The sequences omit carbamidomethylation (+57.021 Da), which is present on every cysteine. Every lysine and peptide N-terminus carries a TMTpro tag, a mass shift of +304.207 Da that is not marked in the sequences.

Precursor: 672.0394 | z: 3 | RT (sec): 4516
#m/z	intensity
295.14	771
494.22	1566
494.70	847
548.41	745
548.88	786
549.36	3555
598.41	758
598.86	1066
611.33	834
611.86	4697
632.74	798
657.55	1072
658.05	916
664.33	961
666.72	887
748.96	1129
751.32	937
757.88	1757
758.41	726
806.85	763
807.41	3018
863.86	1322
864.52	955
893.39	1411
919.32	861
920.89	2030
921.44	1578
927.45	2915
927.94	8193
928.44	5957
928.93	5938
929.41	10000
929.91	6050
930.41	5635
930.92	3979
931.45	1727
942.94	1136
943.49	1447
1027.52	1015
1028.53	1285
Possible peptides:
  AGRPTAEYLSYVLNR, 0.90
Modified residues: only the fixed ones; Formula: C84[13C]7H145N23[15N]2O26; Error: -0.2 ppm; Protein's organism: Streptomyces formicae; Precursor neutral mass: 2013.096 Da; Residues the ladder does not order: A1-R3, P4-E7
Fragment matches: 295.14 (b3^2+), 494.22 (b7^2+), 632.74 (b9^2+), 664.33 (y5), 751.32 (y6), 757.88 (b11^2+), 807.41 (b12^2+), 863.86 (b13^2+), 864.52 (y7), 920.89 (b14^2+), 1027.52 (y8)

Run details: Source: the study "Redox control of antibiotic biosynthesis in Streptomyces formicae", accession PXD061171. Origin (species): Streptomyces formicae. Recorded for this sample: material: whole-cell biomass; medium: SFM agar; time: 5 days growth. Proteins were subjected to digestion with trypsin. Tandem mass spectra were obtained on Orbitrap Eclipse by means of CID fragmentation. Fragment tolerance: 0.5 m/z.